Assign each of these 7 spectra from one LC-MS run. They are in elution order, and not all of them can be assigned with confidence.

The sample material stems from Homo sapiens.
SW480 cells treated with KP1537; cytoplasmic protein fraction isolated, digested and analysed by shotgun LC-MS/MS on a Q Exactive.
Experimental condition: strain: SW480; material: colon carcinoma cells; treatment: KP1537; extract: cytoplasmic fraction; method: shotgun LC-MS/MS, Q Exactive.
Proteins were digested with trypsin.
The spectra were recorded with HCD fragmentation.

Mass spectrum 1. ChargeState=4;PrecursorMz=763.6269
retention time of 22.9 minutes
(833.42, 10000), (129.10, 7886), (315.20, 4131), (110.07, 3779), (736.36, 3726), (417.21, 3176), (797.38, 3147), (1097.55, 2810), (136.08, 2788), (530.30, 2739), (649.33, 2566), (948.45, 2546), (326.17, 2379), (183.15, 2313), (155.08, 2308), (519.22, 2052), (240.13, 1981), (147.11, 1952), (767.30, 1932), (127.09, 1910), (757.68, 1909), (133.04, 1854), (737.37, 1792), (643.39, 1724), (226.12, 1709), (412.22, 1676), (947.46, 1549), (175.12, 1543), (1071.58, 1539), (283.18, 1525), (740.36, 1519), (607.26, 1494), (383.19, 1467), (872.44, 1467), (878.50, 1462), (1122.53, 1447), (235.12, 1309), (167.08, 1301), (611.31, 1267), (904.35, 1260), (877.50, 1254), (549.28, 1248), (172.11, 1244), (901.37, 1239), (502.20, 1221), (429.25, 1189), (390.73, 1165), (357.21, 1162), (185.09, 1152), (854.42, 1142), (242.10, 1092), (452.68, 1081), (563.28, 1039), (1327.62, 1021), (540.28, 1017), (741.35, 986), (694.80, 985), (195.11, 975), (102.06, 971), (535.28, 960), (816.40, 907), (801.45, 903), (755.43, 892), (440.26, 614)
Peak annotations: y8 = 833.42; y1-H2O = 129.10; y3 = 315.20; y7 = 736.36; y8++ = 417.21; b10 = 1097.55; Y immonium = 136.08; y6 = 649.33; y9 = 948.45; PLD internal = 326.17; PG internal = 155.08; PSGYN internal = 519.22; b2-H2O = 240.13; y1 = 147.11; PG-CO internal = 127.09; PGA internal = 226.12; y4-NH3 = 412.22; b19++ = 947.46; PGK internal = 283.18; b22+++ = 740.36; GPLD internal = 383.19; b7 = 872.44; PS-H2O internal = 167.08; b10++ = 549.28; y4 = 429.25; b3 = 357.21; PS internal = 185.09; b17++ = 854.42; y13-NH3 = 1327.62; b10-H2O++ = 540.28; E immonium = 102.06
Rank 1: KEVKEEEPGAPGKEGAAEGPLDPSGYNPAK 0.90
Modifications: none | Theoretical neutral mass: 3050.4833 Da | Mass error: -1.6 ppm | Bond coverage: 12 of 29 | From protein: DNA ligase 1 (LIG1, P18858) | Organism: Homo sapiens | Residues the ladder does not order: K1-V3, K4-E7, P8-A10, P11-A17, E18-G19, P20-L21, G25-Y26, P28-A29

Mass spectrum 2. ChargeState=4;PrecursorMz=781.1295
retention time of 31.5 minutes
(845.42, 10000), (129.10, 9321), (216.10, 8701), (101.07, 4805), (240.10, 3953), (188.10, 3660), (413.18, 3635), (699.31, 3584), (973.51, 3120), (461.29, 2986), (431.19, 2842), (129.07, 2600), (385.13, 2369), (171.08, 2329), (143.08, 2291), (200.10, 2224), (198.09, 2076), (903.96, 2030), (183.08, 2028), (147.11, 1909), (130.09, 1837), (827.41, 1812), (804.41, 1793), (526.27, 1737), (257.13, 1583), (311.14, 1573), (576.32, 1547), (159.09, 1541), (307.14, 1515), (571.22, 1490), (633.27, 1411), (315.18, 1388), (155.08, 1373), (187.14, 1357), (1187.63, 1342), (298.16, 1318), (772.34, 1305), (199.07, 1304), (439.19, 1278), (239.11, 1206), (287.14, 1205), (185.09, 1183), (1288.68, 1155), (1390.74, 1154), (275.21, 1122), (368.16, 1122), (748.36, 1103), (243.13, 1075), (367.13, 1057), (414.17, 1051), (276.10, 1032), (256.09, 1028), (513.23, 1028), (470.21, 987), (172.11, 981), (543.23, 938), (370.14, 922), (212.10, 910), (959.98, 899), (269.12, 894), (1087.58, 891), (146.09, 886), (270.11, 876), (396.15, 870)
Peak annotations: y7 = 845.42; y1-H2O = 129.10; b2 = 216.10; Q immonium = 101.07; a2 = 188.10; b4-H2O = 413.18; PGDDWK internal = 699.31; y8 = 973.51; y3 = 461.29; b4 = 431.19; PGDD internal = 385.13; QA internal = 200.10; b2-H2O = 198.09; y16++ = 903.96; y1 = 147.11; y1-NH3 = 130.09; y7-H2O = 827.41; y14++ = 804.41; b5-H2O = 526.27; QQ internal = 257.13; y4 = 576.32; W immonium = 159.09; PGDDW internal = 571.22; WK internal = 315.18; PG internal = 155.08; y10 = 1187.63; b2-NH3 = 199.07; GTQ internal = 287.14; y2 = 275.21; y6 = 748.36; QA-CO internal = 172.11; GTQ-H2O internal = 269.12; PGD internal = 270.11
Rank 1: NTNTINNGTQQQAQSMTTTIKPGDDWKK with an M+1 precursor 0.45; NTNTINN(deam)GTQQQAQSMTTTIKPGDDWKK 0.30; another sequence or form 0.25

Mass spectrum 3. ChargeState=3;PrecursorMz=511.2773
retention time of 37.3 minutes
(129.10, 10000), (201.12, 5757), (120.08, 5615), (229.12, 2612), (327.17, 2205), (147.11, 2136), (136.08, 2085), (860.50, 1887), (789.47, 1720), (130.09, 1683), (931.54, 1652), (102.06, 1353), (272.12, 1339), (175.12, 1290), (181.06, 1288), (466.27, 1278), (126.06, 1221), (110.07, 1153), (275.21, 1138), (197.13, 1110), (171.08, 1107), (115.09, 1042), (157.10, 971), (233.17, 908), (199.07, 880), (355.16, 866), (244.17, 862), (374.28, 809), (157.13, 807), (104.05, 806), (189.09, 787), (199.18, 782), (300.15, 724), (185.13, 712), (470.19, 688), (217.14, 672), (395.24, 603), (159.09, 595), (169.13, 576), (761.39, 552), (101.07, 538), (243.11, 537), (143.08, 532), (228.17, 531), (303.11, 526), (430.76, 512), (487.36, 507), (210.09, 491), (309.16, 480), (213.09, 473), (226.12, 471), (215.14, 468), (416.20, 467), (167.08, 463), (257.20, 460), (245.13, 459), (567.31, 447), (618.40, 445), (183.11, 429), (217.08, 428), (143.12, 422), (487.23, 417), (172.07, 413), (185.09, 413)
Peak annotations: y1-H2O = 129.10; y1 = 147.11; y8 = 860.50; y7 = 789.47; y1-NH3 = 130.09; y9 = 931.54; a1 = 102.06; GVD internal = 272.12; y9++ = 466.27; y2 = 275.21; b2-H2O = 199.07; b4-H2O = 355.16; y3 = 374.28; M immonium = 104.05; a2 = 189.09; DIA internal = 300.15; b5-H2O = 470.19; y7++ = 395.24; AGN internal = 243.11; GNM internal = 303.11; y8++ = 430.76; y4 = 487.36; GNML internal = 416.20; y2-H2O = 257.20; y5 = 618.40; b2 = 217.08
Rank 1: ESGVDIAAGNMLVKK 0.99
Modifications: none | Theoretical neutral mass: 1530.8076 Da | Mass error: +1.6 ppm | Bond coverage: 9 of 14 | From protein: Trifunctional purine biosynthetic protein adenosine-3 (GART, P22102) | Organism: Homo sapiens | Residues the ladder does not order: E1-S2, G3-I6, G9-N10

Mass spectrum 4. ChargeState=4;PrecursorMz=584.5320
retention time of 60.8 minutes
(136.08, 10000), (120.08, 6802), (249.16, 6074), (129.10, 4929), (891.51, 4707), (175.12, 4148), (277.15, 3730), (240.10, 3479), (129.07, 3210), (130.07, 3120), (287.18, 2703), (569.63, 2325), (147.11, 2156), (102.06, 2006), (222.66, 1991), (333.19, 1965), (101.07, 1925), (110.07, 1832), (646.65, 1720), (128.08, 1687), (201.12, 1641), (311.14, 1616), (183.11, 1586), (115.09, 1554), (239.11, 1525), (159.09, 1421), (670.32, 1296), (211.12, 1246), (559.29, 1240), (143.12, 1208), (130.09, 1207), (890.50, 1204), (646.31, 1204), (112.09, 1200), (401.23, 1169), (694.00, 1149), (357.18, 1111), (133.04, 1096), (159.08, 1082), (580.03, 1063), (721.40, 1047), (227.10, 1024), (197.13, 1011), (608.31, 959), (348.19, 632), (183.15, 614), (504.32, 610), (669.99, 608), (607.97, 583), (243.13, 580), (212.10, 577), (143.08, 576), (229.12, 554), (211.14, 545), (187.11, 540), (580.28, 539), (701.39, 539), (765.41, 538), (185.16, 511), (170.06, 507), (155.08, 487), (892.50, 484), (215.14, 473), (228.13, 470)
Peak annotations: F immonium = 120.08; y1 = 175.12; b2-NH3 = 240.10; y4++ = 287.18; y13+++ = 569.63; E immonium = 102.06; y3++ = 222.66; a1 = 101.07; y15+++ isotope = 646.65; b3-NH3 = 311.14; b2-H2O = 239.11; y16+++ isotope = 670.32; y15+++ = 646.31; R-NH3 immonium = 112.09; y6++ = 401.23; C(cam) immonium = 133.04; precursor-H2O++++ = 580.03; y14+++ isotope = 608.31; y16+++ = 669.99; y14+++ = 607.97; y12-NH3++ = 765.41
Rank 1: QQAADDC(cam)EFLRAELDELRR 0.90
Modifications: carbamidomethylation on C7 | Theoretical neutral mass: 2334.1023 Da | Mass error: -1.4 ppm | Bond coverage: 8 of 18 | From protein: Huntingtin-interacting protein 1 (HIP1, O00291) | Organism: Homo sapiens | Residues the ladder does not order: Q1-A3, C7-E13, L14-D15, L17-R18

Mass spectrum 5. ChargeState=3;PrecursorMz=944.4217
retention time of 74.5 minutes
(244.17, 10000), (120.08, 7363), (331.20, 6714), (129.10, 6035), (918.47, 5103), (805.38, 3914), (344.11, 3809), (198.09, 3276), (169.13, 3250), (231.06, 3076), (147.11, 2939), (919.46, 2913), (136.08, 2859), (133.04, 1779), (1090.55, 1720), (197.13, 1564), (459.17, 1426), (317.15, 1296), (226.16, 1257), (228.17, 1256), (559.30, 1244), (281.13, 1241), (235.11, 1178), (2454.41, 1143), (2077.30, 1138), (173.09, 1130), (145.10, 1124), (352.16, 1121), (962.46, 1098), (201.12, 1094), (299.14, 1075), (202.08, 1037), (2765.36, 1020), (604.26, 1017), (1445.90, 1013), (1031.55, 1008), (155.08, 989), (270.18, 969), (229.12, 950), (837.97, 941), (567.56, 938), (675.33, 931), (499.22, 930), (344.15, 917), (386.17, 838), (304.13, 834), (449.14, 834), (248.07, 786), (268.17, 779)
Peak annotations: y2 = 244.17; F immonium = 120.08; y3 = 331.20; y1-H2O = 129.10; y8 = 918.47; y7 = 805.38; b3-H2O = 198.09; PV-CO internal = 169.13; DD internal = 231.06; y1 = 147.11; C(cam) immonium = 133.04; PV internal = 197.13; b4 = 317.15; y2-H2O = 226.16; y5 = 559.30; SF internal = 235.11; AT internal = 173.09; AT-CO internal = 145.10; LS internal = 201.12; b4-H2O = 299.14; SN internal = 202.08; b7 = 604.26; y9 = 1031.55; AT-H2O internal = 155.08; DL internal = 229.12; b6-H2O = 499.22; C(cam)S internal = 248.07; PVA internal = 268.17
Rank 1: GSATAESPVAC(cam)SNSC(cam)SSFILMDDLSPK 0.90
Modifications: carbamidomethylation on C11 and carbamidomethylation on C15 | Theoretical neutral mass: 2830.2459 Da | Mass error: -0.9 ppm | Bond coverage: 9 of 26 | From protein: PABIR family member 2 (PABIR2, Q7Z309) | Organism: Homo sapiens | Residues the ladder does not order: G1-T4, A5-S7, P8-F18, M21-D22, D23-L24

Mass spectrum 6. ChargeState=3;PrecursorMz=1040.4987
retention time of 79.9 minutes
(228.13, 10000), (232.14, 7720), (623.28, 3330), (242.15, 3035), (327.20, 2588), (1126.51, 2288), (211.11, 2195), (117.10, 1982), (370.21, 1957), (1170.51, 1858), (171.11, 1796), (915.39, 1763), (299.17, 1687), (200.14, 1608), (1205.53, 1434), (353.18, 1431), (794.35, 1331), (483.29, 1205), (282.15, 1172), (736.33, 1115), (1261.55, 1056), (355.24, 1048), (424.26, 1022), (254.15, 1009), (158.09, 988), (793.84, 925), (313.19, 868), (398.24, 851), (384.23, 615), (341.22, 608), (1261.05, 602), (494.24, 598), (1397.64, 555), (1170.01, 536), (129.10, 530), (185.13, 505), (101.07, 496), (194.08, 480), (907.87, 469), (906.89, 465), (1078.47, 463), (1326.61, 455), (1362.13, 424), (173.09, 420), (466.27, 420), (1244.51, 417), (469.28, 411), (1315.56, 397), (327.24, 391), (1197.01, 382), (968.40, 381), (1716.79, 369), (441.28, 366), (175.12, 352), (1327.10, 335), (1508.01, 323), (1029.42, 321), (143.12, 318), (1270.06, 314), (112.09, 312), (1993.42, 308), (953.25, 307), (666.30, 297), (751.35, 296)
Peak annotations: b2 = 228.13; y2 = 232.14; y5 = 623.28; LQ internal = 242.15; b3 = 327.20; y19++ = 1126.51; b2-NH3 = 211.11; QVAA internal = 370.21; VA internal = 171.11; y15++ = 915.39; QVA internal = 299.17; a2 = 200.14; y21++ = 1205.53; ASPP internal = 353.18; y13++ isotope = 794.35; SPP internal = 282.15; y12++ = 736.33; y22-NH3++ isotope = 1261.55; VAAL internal = 355.24; y1-NH3 = 158.09; y13++ = 793.84; ALQ internal = 313.19; b4 = 398.24; AALQ internal = 384.23; y22-NH3++ = 1261.05; y4 = 494.24; y20++ = 1170.01; AL internal = 185.13; Q immonium = 101.07; y15-NH3++ = 906.89; y10 = 1244.51; b5 = 469.28; y11 = 1315.56; y21-NH3++ = 1197.01; y8 = 968.40; a5 = 441.28; y1 = 175.12; VA-CO internal = 143.12; R-NH3 immonium = 112.09; PPLDQD internal = 666.30
Rank 1: VQVAALQASPPLDQDDRAFEVMDEFDGR 0.99
Modifications: none | Theoretical neutral mass: 3118.4666 Da | Mass error: +2.5 ppm | Bond coverage: 17 of 27 | From protein: Tight junction protein 2 (TJP2, Q9UDY2) | Organism: Homo sapiens | Residues the ladder does not order: V1-Q2, L6-Q7, P10-D13, Q14-D15, F19-E20, V21-D23, F25-D26

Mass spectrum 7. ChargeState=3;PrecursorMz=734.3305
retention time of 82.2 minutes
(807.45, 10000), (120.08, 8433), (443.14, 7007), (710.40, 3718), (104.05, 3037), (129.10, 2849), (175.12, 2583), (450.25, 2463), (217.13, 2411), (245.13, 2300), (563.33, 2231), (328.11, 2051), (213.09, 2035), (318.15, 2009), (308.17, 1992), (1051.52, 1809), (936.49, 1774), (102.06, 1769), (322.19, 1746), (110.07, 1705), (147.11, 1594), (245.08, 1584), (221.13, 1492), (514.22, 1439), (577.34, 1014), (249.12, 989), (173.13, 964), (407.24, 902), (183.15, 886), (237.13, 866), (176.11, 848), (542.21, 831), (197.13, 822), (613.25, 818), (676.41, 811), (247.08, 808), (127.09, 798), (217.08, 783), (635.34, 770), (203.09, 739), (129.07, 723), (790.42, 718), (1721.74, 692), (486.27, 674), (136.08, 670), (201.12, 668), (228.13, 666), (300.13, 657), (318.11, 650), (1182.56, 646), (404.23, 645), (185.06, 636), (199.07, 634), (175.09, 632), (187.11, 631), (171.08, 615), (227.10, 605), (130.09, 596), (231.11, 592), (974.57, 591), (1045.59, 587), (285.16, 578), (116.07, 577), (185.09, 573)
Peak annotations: y6 = 807.45; F immonium = 120.08; PDDD internal = 443.14; y5 = 710.40; M immonium = 104.05; y1 = 175.12; y3 = 450.25; PF-CO internal = 217.13; PF internal = 245.13; y4 = 563.33; PDD internal = 328.11; PD internal = 213.09; b3-H2O = 318.15; y8 = 1051.52; y7 = 936.49; E immonium = 102.06; y2 = 322.19; DE internal = 245.08; a2 = 221.13; b2 = 249.12; PDDDV internal = 542.21; PDDDVA internal = 613.25; MD internal = 247.08; DE-CO internal = 217.08; AM internal = 203.09; y6-NH3 = 790.42; PFLQ internal = 486.27; AMD internal = 318.11; y9 = 1182.56; y6++ = 404.23; AM-CO internal = 175.09; EP internal = 227.10; b2-H2O = 231.11; PD-CO internal = 185.09
Rank 1: FTSAPDDDVAMDEPFLQFR 0.99
Modifications: none | Theoretical neutral mass: 2199.9783 Da | Mass error: -3.9 ppm | Bond coverage: 10 of 18 | Residues the ladder does not order: F1-T2, S3-A10